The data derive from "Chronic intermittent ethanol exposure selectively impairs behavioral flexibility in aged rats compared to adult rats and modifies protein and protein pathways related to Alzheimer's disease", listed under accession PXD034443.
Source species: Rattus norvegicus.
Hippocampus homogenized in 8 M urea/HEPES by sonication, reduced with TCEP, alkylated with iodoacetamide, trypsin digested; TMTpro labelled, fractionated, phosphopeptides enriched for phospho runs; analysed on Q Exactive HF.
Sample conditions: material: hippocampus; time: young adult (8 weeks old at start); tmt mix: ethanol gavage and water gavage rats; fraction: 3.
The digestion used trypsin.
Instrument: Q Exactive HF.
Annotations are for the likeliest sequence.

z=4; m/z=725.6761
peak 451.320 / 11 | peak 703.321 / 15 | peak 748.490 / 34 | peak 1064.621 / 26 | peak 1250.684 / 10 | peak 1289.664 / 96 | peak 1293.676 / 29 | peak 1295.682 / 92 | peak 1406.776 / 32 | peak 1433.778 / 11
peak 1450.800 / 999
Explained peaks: 451.32 -> y1
Likeliest peptide: [+304.2071]-TITLEVEPSDTIENVK[+304.2071]AK[+304.2071]
Confidence: 0.60
Close rivals: none